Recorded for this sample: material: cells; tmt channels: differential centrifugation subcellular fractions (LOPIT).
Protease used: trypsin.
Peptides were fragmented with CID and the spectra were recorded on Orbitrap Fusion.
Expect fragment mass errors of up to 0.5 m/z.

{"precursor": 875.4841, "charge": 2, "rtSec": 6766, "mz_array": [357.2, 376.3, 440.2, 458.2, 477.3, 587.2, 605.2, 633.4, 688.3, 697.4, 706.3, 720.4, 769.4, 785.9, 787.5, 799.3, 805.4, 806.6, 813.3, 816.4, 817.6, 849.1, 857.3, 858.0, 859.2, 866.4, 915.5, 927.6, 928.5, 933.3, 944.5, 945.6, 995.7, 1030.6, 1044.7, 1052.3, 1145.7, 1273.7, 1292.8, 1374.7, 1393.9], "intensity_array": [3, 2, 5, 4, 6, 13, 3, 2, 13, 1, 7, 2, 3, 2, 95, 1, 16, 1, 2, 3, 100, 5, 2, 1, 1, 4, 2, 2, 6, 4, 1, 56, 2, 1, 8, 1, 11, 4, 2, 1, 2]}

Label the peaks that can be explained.
376.3	y1
477.3	y2
633.4	y4
720.4	y5
817.6	y6
945.6	y7
1044.7	y8
1145.7	y9
1292.8	y10
357.2	b3
458.2	b4
605.2	b5
706.3	b6
805.4	b7
933.3	b8
1030.6	b9
1273.7	b12
1374.7	b13
928.5	y7-NH3
440.2	b4-H2O
587.2	b5-H2O
688.3	b6-H2O
787.5	b7-H2O
866.4	parent-H2O 2+
806.6	b7 M+1

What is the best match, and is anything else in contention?
[+42.0106]-SQVTFTVQPSGVTK[+229.1629] (99%)

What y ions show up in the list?
y1, y2, y4, y5, y6, y7, y8, y9 and y10.

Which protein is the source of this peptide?
TM2 domain-containing protein (PAPYR_8885, A0ABQ8U9P8), residues 2 to 15.

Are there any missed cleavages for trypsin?
Count: 0.

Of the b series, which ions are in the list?
b3, b4, b5, b6, b7, b8, b9, b12 and b13.